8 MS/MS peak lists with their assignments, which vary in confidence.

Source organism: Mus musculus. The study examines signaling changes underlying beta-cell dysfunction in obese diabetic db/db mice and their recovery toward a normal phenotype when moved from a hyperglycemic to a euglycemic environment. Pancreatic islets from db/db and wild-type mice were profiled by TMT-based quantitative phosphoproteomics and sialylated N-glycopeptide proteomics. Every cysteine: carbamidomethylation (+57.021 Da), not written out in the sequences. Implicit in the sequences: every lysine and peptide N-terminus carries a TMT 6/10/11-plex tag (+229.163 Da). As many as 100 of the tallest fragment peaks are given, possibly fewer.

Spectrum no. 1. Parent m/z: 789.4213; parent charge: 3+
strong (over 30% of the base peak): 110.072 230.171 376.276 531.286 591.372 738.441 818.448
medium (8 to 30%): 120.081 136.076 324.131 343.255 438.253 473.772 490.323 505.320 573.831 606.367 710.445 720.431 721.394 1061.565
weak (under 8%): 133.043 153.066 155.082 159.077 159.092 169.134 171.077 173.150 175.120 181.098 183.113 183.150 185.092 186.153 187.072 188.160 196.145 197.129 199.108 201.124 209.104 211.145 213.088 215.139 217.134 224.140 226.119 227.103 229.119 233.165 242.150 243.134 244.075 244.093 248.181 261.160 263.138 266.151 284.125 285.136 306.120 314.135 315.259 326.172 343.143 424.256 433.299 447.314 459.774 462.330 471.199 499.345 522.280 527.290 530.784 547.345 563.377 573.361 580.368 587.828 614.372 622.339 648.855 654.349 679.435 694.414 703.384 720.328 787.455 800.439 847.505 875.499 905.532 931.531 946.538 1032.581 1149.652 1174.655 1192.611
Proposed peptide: unidentified

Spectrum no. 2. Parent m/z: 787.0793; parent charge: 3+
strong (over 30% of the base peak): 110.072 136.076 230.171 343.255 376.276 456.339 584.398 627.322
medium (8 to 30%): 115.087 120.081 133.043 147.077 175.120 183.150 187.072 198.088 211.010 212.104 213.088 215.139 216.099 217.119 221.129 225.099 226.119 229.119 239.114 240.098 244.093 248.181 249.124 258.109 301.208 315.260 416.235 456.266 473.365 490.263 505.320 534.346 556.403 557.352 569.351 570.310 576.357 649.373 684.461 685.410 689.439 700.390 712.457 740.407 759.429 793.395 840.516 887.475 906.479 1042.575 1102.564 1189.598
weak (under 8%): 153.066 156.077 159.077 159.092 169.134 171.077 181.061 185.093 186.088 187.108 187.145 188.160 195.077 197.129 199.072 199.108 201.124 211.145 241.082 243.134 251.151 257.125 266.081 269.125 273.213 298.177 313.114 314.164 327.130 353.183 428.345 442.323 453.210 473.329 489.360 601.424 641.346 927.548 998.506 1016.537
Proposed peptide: LLQQQSN(deam)QSSQFLHSVER, probability 90% or LLQQQSNQ(deam)SSQFLHSVER, probability 5%
Too few site-determining ions to place the modification firmly.
Formula: C98[13C]4H164N29[15N]O34
Matched intensity: 43%
Protein's organism: Mus musculus
Peak annotations for the first candidate: 110.072 = H immonium | 120.081 = F immonium | 175.120 = y_1 | 230.171 = cleaved tag | 314.164 = y_5²⁺ | 315.260 = a_1 | 343.255 = b_1 | 428.345 = a_2 | 453.210 = int(HSVE) | 456.339 = b_2 | 490.263 = y_4 | 556.403 = a_3 | 584.398 = b_3 | 627.322 = y_5 | 684.461 = a_4 | 712.457 = b_4 | 740.407 = y_6 | 840.516 = b_5 | 887.475 = y_7 | 927.548 = b_6 | 998.506 = y_8-NH3 | 1042.575 = b_7 | 1102.564 = y_9 | 1189.598 = y_10

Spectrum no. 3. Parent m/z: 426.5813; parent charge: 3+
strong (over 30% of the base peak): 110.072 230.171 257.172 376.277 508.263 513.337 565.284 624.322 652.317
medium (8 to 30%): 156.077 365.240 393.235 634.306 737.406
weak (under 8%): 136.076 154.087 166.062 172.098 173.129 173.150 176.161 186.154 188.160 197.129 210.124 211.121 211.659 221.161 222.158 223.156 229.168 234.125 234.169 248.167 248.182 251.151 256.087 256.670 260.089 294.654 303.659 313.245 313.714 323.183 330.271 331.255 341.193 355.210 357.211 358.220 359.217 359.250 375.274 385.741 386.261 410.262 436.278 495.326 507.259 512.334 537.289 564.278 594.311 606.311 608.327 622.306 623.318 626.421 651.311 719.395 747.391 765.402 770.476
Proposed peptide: YN(deam)GSLHK, probability 99%
Formula: C52[13C]8H94N12[15N]2O16
Matched intensity: 84%
Protein's organism: Mus musculus
Peak annotations: 110.072 = H immonium | 136.076 = Y immonium | 223.156 = int(LH-CO) | 230.171 = cleaved tag | 251.151 = int(LH) | 257.172 = y_2²⁺ | 260.089 = int(N(deam)GS) | 313.714 = y_3²⁺ | 359.250 = y_1-NH3 | 365.240 = a_1 | 376.277 = y_1 | 385.741 = y_5²⁺ | 393.235 = b_1 | 495.326 = y_2-H2O | 508.263 = b_2 | 513.337 = y_2 | 537.289 = a_3 | 565.284 = b_3 | 624.322 = a_4 | 626.421 = y_3 | 634.306 = b_4-H2O | 652.317 = b_4 | 737.406 = a_5 | 747.391 = b_5-H2O | 765.402 = b_5 | 770.476 = y_5

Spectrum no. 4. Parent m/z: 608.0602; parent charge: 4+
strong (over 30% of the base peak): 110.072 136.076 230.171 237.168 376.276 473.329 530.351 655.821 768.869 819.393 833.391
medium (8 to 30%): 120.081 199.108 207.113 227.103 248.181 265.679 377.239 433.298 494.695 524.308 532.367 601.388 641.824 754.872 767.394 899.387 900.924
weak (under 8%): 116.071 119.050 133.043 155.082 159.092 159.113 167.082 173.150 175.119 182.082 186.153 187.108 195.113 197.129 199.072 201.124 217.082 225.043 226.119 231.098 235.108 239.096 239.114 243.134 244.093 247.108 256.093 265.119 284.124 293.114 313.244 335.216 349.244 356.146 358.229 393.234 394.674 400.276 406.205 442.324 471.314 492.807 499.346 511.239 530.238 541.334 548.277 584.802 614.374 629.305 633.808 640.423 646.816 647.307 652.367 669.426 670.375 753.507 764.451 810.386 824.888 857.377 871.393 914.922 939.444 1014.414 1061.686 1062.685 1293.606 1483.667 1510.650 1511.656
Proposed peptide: FFQN(deam)GN(deam)RTNPEEYAGPK, probability 95%
Formula: C103[13C]8H163N25[15N]2O34
Matched intensity: 64%
Protein's organism: Mus musculus
Peak annotations: 120.081 = F immonium | 136.076 = Y immonium | 155.082 = int(GP) | 199.108 = int(PE-CO) | 207.113 = int(YA-CO) | 226.119 = int(AGP) | 227.103 = int(PE) | 230.171 = cleaved tag | 235.108 = int(YA) | 237.168 = y_2²⁺ | 244.093 = int(QN(deam)) | 265.119 = int(EY-CO) | 265.679 = y_3²⁺ | 293.114 = int(EY) | 349.244 = a_1 | 356.146 = int(PEE) | 376.276 = y_1 | 377.239 = b_1 | 473.329 = y_2 | 524.308 = b_2 | 530.351 = y_3 | 548.277 = b_7²⁺ | 601.388 = y_4 | 646.816 = b_9-H2O²⁺ | 647.307 = b_9-NH3²⁺ | 652.367 = b_3 | 655.821 = b_9²⁺ | 764.451 = y_5 | 767.394 = b_4 | 768.869 = b_11²⁺ | 833.391 = b_12²⁺ | 914.922 = b_13²⁺ | 939.444 = b_6 | 1293.606 = b_9-NH3

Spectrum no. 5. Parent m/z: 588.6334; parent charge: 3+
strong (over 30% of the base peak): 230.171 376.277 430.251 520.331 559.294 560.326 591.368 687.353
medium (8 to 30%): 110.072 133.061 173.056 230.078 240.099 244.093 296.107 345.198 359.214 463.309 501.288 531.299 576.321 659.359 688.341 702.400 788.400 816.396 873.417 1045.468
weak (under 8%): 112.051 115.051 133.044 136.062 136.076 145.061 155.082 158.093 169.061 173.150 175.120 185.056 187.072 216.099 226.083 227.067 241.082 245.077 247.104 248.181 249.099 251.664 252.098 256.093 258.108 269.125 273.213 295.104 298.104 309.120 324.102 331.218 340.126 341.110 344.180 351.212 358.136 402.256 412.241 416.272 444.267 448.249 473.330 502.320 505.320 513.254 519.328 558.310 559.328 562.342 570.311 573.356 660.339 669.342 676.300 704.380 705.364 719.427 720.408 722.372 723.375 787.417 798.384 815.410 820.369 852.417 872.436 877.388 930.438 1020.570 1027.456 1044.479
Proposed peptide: EAEQQ(deam)GGDQAGSK, probability 95%
Formula: C66[13C]8H120N18[15N]2O29
Matched intensity: 63%
Protein's organism: Mus musculus
Peak annotations: 115.051 = int(GG) | 145.061 = int(GS) | 173.056 = int(GD) | 187.072 = int(Q(deam)G) | 216.099 = int(AGS) | 230.078 = int(GGD) | 230.171 = cleaved tag | 240.099 = int(EQ-H2O) | 244.093 = int(DQ) | 251.664 = y_3-H2O²⁺ | 258.108 = int(EQ) | 331.218 = a_1 | 351.212 = y_5-H2O²⁺ | 358.136 = int(GGDQ) | 359.214 = b_1 | 376.277 = y_1 | 402.256 = a_2 | 412.241 = b_2-H2O | 430.251 = b_2 | 463.309 = y_2 | 502.320 = y_3-H2O | 520.331 = y_3 | 531.299 = a_3 | 559.294 = b_3 | 573.356 = y_4-H2O | 591.368 = y_4 | 659.359 = a_4 | 669.342 = b_4-H2O | 687.353 = b_4 | 702.400 = y_5-NH3 | 719.427 = y_5 | 788.400 = a_5 | 798.384 = b_5-H2O | 816.396 = b_5 | 873.417 = b_6 | 930.438 = b_7 | 1027.456 = b_8-H2O | 1045.468 = b_8

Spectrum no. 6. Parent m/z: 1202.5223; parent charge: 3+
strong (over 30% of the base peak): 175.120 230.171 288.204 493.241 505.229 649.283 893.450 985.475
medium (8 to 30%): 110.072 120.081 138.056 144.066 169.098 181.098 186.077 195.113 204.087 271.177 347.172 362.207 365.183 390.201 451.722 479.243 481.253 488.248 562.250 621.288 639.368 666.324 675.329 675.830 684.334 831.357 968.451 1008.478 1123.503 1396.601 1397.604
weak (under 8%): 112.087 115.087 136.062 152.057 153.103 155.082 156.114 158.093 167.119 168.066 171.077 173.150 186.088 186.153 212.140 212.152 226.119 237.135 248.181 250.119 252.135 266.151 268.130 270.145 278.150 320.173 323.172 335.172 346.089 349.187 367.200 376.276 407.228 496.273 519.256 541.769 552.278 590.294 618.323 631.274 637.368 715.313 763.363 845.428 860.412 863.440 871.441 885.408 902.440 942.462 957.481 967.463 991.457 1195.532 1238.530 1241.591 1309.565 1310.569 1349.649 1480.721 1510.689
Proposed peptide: CDGSPRT(ph)PPSTPPAT(ph)ANLSADDDFQNTDLR, probability 60% or CDGSPRT(ph)PPST(ph)PPATANLSADDDFQNTDLR, probability 15% or CDGSPRT(ph)PPSTPPATANLS(ph)ADDDFQNTDLR, probability 15% or CDGSPRT(ph)PPS(ph)TPPATANLSADDDFQNTDLR, probability 5%
Too few site-determining ions to place the modification firmly.
Protein's organism: Mus musculus
Peak annotations for the first candidate: 112.087 = R-NH3 immonium | 120.081 = F immonium | 158.093 = y_1-NH3 | 167.119 = int(PP-CO) | 169.098 = int(PA) | 175.120 = y_1 | 186.088 = int(AN) | 195.113 = int(PP) | 230.171 = cleaved tag | 266.151 = int(PPA) | 271.177 = y_2-NH3 | 288.204 = y_2 | 346.089 = int(DDD) | 362.207 = a_1 | 365.183 = y_6-NH3²⁺ | 367.200 = int(TPPA) | 390.201 = b_1 | 451.722 = b_6²⁺ | 493.241 = b_7-H3PO4²⁺ | 505.229 = b_2 | 541.769 = b_8-H3PO4²⁺ | 562.250 = b_3 | 590.294 = b_9-H3PO4²⁺ | 618.323 = y_5 | 621.288 = a_4 | 631.274 = b_4-H2O | 649.283 = b_4 | 684.334 = b_11-H3PO4²⁺ | 885.408 = b_6-NH3 | 893.450 = y_7 | 902.440 = b_6 | 985.475 = b_7-H3PO4 | 991.457 = y_8-NH3 | 1008.478 = y_8 | 1123.503 = y_9 | 1238.530 = y_10 | 1309.565 = y_11 | 1310.569 = y_11 iso1 | 1396.601 = y_12 | 1397.604 = y_12 iso1

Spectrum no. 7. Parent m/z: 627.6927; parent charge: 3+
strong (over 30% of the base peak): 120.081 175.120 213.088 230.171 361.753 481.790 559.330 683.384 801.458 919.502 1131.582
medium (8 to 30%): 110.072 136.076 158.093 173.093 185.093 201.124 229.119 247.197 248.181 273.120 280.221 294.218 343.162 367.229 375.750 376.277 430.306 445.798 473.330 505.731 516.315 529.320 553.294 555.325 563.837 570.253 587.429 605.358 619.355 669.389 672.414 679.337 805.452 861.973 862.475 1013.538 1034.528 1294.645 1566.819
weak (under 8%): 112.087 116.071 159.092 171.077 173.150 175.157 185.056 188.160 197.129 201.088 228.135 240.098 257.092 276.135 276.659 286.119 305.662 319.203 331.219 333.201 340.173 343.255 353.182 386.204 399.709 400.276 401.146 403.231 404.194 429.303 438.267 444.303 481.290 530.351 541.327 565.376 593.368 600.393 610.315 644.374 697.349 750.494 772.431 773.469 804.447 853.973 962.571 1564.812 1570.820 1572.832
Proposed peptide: KYPDFQQLLN(deam)R, probability 99%
Formula: C81[13C]8H139N19[15N]2O23
Matched intensity: 45%
Protein's organism: Mus musculus
Peak annotations: 112.087 = R-NH3 immonium | 120.081 = F immonium | 136.076 = Y immonium | 158.093 = y_1-NH3 | 175.120 = y_1 | 230.171 = cleaved tag | 273.120 = y_2-NH3 | 294.218 = b_1²⁺ | 375.750 = b_2²⁺ | 386.204 = y_3-NH3 | 403.231 = y_3 | 404.194 = int(FQQ) | 481.790 = b_4²⁺ | 516.315 = y_4 | 555.325 = b_5²⁺ | 587.429 = b_1 | 619.355 = b_6²⁺ | 644.374 = y_5 | 683.384 = b_7²⁺ | 750.494 = b_2 | 772.431 = y_6 | 919.502 = y_7 | 962.571 = b_4 | 1034.528 = y_8 | 1131.582 = y_9 | 1294.645 = y_10

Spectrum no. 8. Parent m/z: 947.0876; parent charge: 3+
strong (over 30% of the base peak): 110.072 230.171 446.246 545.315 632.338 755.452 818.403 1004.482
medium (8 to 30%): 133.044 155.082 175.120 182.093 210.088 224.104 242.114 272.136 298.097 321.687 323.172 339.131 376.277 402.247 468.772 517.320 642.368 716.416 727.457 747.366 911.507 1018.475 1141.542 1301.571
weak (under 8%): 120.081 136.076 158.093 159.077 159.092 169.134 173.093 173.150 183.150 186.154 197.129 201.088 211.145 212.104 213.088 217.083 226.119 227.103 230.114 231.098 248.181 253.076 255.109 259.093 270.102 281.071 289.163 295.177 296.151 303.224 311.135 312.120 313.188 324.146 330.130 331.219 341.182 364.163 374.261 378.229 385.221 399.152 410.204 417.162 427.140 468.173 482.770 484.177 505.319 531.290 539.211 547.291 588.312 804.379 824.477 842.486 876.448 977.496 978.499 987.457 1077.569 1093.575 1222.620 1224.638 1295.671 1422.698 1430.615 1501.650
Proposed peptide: TDVPLSS(ph)AEEAECHWADTELNR, probability 95%
Formula: C113[13C]4H181N31[15N]O46PS
Matched intensity: 70%
Protein's organism: Mus musculus
Peak annotations: 110.072 = H immonium | 133.044 = C(cam) immonium | 158.093 = y_1-NH3 | 159.092 = W immonium | 169.134 = int(VP-CO) | 173.093 = int(AE-CO) | 175.120 = y_1 | 183.150 = int(PL-CO) | 197.129 = int(VP) | 201.088 = int(AE) | 211.145 = int(PL) | 213.088 = int(TE-H2O) | 217.083 = int(DT) | 230.171 = cleaved tag | 231.098 = int(TE) | 259.093 = int(EE) | 270.102 = int(CH-CO) | 272.136 = y_2-NH3 | 289.163 = y_2 | 296.151 = int(HW-CO) | 298.097 = int(CH) | 303.224 = a_1 | 312.120 = int(AEE-H2O) | 324.146 = int(HW) | 330.130 = int(AEE) | 331.219 = b_1 | 385.221 = y_3-NH3 | 402.247 = y_3 | 417.162 = int(ADTE) | 427.140 = int(ECH) | 446.246 = b_2 | 484.177 = int(CHW) | 517.320 = a_3 | 531.290 = y_4 | 545.315 = b_3 | 632.338 = y_5 | 642.368 = b_4 | 727.457 = a_5 | 747.366 = y_6 | 755.452 = b_5 | 818.403 = y_7 | 824.477 = b_6-H2O | 842.486 = b_6 | 911.507 = b_7-H3PO4 | 987.457 = y_8-NH3 | 1004.482 = y_8 | 1141.542 = y_9 | 1301.571 = y_10 | 1430.615 = y_11 | 1501.650 = y_12